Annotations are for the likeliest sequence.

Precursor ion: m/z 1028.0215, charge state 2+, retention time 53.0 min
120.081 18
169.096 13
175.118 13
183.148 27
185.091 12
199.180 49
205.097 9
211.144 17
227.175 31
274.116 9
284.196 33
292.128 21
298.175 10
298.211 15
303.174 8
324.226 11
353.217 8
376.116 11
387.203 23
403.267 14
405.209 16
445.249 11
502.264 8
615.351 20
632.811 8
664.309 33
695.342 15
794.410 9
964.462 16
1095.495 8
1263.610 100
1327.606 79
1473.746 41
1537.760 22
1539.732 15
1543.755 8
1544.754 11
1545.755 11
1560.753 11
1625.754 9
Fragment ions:
  175.118 y1
  303.174 y3
  445.249 y5
  695.342 y7
  794.410 y8
  1327.606 y13
  664.309 y13^2+
  227.175 b2
  284.196 b3
  615.351 b6
  1263.610 y13-CH4SO
  1473.746 y15-CH4SO
  199.180 a2
  169.096 int PA
  183.148 int PI-CO
  185.091 int SP
  205.097 int GF
  211.144 int PI
  274.116 int GFS-H2O
  292.128 int GFS
  298.175 int SPI
  405.209 int IGFS
  120.081 immonium F
Ranking:
#1 IIGFSPIPAM[+15.9949]SMVSYAAGAR	65%
#2 IIGFSPIPAMSM[+15.9949]VSYAAGAR	35%
Observed mass: 2054.028 Da

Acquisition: Protease used: trypsin. Acquired on Q Exactive HF-X.